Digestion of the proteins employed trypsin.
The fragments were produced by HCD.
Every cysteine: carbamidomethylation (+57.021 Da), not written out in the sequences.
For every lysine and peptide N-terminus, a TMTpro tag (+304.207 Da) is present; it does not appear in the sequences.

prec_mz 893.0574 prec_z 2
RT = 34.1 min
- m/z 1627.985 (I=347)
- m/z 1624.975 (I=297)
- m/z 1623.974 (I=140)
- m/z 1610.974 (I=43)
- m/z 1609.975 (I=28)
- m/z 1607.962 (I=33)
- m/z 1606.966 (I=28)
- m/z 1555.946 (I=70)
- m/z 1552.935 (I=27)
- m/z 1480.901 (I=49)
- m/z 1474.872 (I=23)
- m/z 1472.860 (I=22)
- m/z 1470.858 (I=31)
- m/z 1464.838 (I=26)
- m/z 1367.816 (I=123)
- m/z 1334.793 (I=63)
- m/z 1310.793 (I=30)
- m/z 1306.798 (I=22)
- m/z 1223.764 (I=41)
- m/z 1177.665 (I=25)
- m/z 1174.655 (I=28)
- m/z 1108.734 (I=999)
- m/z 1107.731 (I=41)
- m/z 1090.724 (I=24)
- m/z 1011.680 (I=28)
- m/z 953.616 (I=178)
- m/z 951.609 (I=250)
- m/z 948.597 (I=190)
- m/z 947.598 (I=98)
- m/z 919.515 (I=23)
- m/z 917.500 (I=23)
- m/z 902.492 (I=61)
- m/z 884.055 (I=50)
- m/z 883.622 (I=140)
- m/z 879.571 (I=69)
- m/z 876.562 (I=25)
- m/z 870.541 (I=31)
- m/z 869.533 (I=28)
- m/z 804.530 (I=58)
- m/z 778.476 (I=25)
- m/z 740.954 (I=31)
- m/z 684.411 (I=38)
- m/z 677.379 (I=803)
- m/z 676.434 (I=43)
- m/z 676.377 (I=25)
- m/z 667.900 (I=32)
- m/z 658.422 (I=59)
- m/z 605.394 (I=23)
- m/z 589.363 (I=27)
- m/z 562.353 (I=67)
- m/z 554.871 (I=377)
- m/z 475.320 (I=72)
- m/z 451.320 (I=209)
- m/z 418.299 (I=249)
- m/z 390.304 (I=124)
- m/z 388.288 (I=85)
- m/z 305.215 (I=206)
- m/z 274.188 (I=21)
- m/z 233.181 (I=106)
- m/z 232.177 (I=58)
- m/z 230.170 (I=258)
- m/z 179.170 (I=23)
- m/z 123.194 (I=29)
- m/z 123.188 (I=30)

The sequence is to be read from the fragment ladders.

Precursor m/z = 893.0574, charge = 2+, neutral mass = 1784.100 Da.

y ladder, starting at 19.018 for water plus a proton, read from the C-terminus:
y1 451.320: +432.302 = K(+304.21)
y2 883.622: +432.302 = K(+304.21)
y3 1011.680: +128.058 = Q
y4 1108.734: +97.054 = P
y5 1223.764: +115.030 = D
y6 1310.793: +87.029 = S
y7 1367.816: +57.023 = G
The last y ion falls 417.29 short of MH+, which corresponds to L/I with the terminal +304.21

b ions: N-terminus first, starting mass one proton (1.007):
b1 418.299: +417.292 = L/I with the terminal +304.21
b2 475.320: +57.021 = G
b3 562.353: +87.033 = S
b4 677.379: +115.026 = D
b6 902.492: +225.113 = possibly P + Q
b7 1334.793: +432.301 = K(+304.21)
The whole peptide (MH+ - H2O) lies 432.30 above the last b ion, matching K(+304.21)

The sequence assigned to this spectrum is LGSDPQKK, and its computed mass is 1784.098 Da. The mass differences alone cannot distinguish L from I.

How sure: 0.99
Fragment matches: whole tag = 305.215, a1+ = 390.304, b1+ = 418.299, y1+ = 451.320, b2+ = 475.320, y4++ = 554.871, b3+ = 562.353, internal PQK = 658.422, b7++ = 667.900, b4+ = 677.379, y7++ = 684.411, y2+ = 883.622, p-H2O++ = 884.055, b6+ = 902.492, y3+ = 1011.680, y4-H2O+ = 1090.724, y4+ = 1108.734, y5+ = 1223.764, a7+ = 1306.798, y6+ = 1310.793, b7+ = 1334.793, y7+ = 1367.816
Probable second peptide in the scan: NVAGAEAPPPQK, charge 2, m/z 894.02; its peaks: b3+ = 589.363, y3+ = 676.434, y5+ = 870.541, b7+ = 917.500